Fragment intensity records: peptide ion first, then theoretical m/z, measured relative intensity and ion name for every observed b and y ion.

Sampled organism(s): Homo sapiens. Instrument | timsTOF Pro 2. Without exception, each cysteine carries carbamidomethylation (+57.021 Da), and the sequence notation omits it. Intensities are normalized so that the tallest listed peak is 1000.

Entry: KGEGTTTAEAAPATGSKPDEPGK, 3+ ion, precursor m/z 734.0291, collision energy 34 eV
* 204.134[108] y2
* 301.187[331] y3
* 315.166[125] b3
* 372.188[63] b4
* 373.688[123] b8(2+)
* 429.222[44] y8(2+)
* 430.230[159] y4
* 438.209[217] b9(2+)
* 457.733[138] y9(2+)
* 473.235[95] b5
* 473.727[383] b10(2+)
* 508.256[168] y10(2+)
* 509.246[385] b11(2+)
* 543.775[99] y11(2+)
* 545.257[87] y5
* 557.772[124] b12(2+)
* 574.283[176] b6
* 592.301[1000] y12(2+)
* 593.291[166] b13(2+)
* 627.820[384] y13(2+)
* 642.309[410] y6
* 643.815[134] b14(2+)
* 663.338[139] y14(2+)
* 672.326[140] b15(2+)
* 675.331[191] b7
* 715.842[76] b16(2+)
* 727.860[65] y15(2+)
* 746.368[187] b8
* 763.378[158] y16(2+)
* 770.404[79] y7
* 779.889[163] b17(2+)
* 813.902[72] y17(2+)
* 828.415[93] b18(2+)
* 857.436[139] y8
* 864.426[27] y18(2+)
* 875.411[377] b9
* 885.929[219] b19(2+)
* 914.458[331] y9
* 914.950[248] y19(2+)
* 943.461[68] y20(2+)
* 946.448[343] b10
* 950.450[244] b20(2+)
* 998.977[64] b21(2+)
* 1007.982[86] y21(2+)
* 1015.505[366] y10
* 1017.485[706] b11
* 1027.487[199] b22(2+)
* 1036.493[234] y22(2+)
* 1086.543[157] y11
* 1114.537[86] b12
* 1183.595[324] y12
* 1185.575[80] b13
* 1254.632[61] y13
* 1286.622[80] b14
* 1325.670[50] y14
* 1343.644[35] b15
* 1430.676[41] b16
* 1454.712[94] y15
* 1525.749[105] y16
* 1626.797[74] y17

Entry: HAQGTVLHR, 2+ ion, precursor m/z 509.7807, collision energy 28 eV
* 209.103[469] b2
* 312.178[594] y2
* 337.162[594] b3
* 394.183[322] b4
* 524.330[476] y4
* 625.378[70] y5
* 682.399[448] y6
* 707.383[434] b7
* 810.458[1000] y7
* 844.442[385] b8
* 881.495[343] y8

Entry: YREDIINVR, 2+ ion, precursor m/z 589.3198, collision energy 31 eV
* 501.314[417] y4
* 564.241[1000] b4
* 614.398[510] y5
* 677.325[469] b5
* 729.425[708] y6
* 790.409[323] b6
* 858.468[260] y7
* 904.452[115] b7
* 1003.521[375] b8

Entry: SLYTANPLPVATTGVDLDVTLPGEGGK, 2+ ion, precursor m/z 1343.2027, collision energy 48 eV
* 544.273[915] y6
* 650.314[511] b6
* 657.357[1000] y7
* 747.367[787] b7
* 860.451[787] b8
* 1056.572[234] b10
* 1600.822[638] b16

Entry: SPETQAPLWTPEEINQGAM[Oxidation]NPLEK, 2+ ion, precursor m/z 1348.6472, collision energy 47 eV
* 314.135[755] b3
* 614.278[933] b6
* 711.331[645] b7
* 824.415[844] b8
* 1010.494[489] b9
* 1111.542[1000] b10
* 1585.753[755] y14

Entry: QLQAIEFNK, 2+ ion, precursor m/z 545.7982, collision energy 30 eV
* 242.150[394] b2
* 261.156[208] y2
* 370.208[138] b3
* 408.224[469] y3
* 441.246[290] b4
* 537.267[528] y4
* 554.330[164] b5
* 650.351[375] y5
* 683.372[364] b6
* 721.388[528] y6
* 830.441[167] b7
* 849.446[1000] y7
* 944.484[93] b8
* 962.531[190] y8

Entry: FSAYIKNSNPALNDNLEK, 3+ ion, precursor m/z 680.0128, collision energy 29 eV
* 235.108[231] b2
* 306.145[197] b3
* 389.239[265] y3
* 469.208[273] b4
* 503.282[286] y4
* 507.267[1000] y9(2+)
* 513.256[598] b9(2+)
* 561.783[252] b10(2+)
* 564.288[218] y10(2+)
* 582.292[385] b5
* 597.301[491] b11(2+)
* 607.804[295] y11(2+)
* 618.309[184] y5
* 653.843[367] b12(2+)
* 710.387[158] b6
* 728.873[145] y13(2+)
* 732.352[637] y6
* 768.378[235] b14(2+)
* 785.415[449] y14(2+)
* 824.430[235] b7
* 825.400[145] b15(2+)
* 845.436[663] y7
* 866.947[500] y15(2+)
* 902.465[671] y16(2+)
* 911.462[342] b8
* 916.473[299] y8
* 945.981[363] y17(2+)
* 946.463[333] b17(2+)
* 1013.526[333] y9
* 1025.505[560] b9
* 1127.569[115] y10
* 1193.595[94] b11

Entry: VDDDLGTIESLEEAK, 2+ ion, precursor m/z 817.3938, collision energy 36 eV
* 215.103[372] b2
* 330.130[385] b3
* 347.193[226] y3
* 445.157[801] b4
* 476.235[757] y4
* 558.241[677] b5
* 589.319[102] y5
* 615.262[252] b6
* 676.351[257] y6
* 716.310[301] b7
* 805.394[801] y7
* 829.394[314] b8
* 918.478[1000] y8
* 958.436[310] b9
* 1019.526[261] y9
* 1045.468[186] b10
* 1076.547[982] y10
* 1158.552[150] b11
* 1189.631[354] y11
* 1287.595[274] b12
* 1304.658[221] y12
* 1419.685[190] y13
* 1534.712[133] y14

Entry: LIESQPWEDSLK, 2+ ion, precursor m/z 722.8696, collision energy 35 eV
* 227.175[660] b2
* 356.218[351] b3
* 443.250[247] b4
* 462.256[1000] y4
* 571.309[371] b5
* 591.298[587] y5
* 668.361[732] b6
* 777.378[258] y6
* 874.430[784] y7
* 1002.489[505] y8
* 1089.521[629] y9
* 1218.564[608] y10

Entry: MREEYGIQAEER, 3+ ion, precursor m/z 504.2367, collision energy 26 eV
* 288.149[139] b2
* 304.162[208] y2
* 355.152[284] b5(2+)
* 433.204[221] y3
* 504.234[429] b8(2+)
* 504.241[680] y4
* 539.753[228] b9(2+)
* 546.234[327] b4
* 632.300[1000] y5
* 690.331[231] y11(2+)
* 709.297[317] b5
* 745.384[116] y6
* 766.319[795] b6
* 802.405[83] y7
* 879.403[413] b7
* 1007.461[109] b8

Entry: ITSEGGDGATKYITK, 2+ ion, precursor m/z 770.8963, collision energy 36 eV
* 248.160[822] y2
* 361.245[622] y3
* 431.214[522] b4
* 488.235[467] b5
* 524.308[678] y4
* 652.403[589] y5
* 660.284[1000] b7
* 717.305[578] b8
* 753.451[389] y6
* 881.509[322] y8
* 889.390[400] b10
* 996.536[589] y9
* 1017.485[578] b11
* 1053.557[511] y10
* 1110.579[533] y11
* 1180.548[456] b12
* 1239.622[244] y12
* 1293.632[456] b13
* 1326.654[344] y13
* 1394.680[111] b14
* 1427.701[256] y14

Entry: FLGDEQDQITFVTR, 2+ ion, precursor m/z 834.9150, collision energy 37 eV
* 261.160[141] b2
* 276.167[496] y2
* 318.181[263] b3
* 375.235[656] y3
* 433.208[533] b4
* 522.303[507] y4
* 562.251[359] b5
* 623.351[1000] y5
* 690.309[559] b6
* 736.435[437] y6
* 805.336[141] b7
* 864.494[493] y7
* 933.395[196] b8
* 979.521[289] y8
* 1046.479[378] b9
* 1107.579[174] y9
* 1147.527[352] b10
* 1236.622[241] y10
* 1294.595[93] b11
* 1351.649[107] y11
* 1393.663[37] b12
* 1408.670[89] y12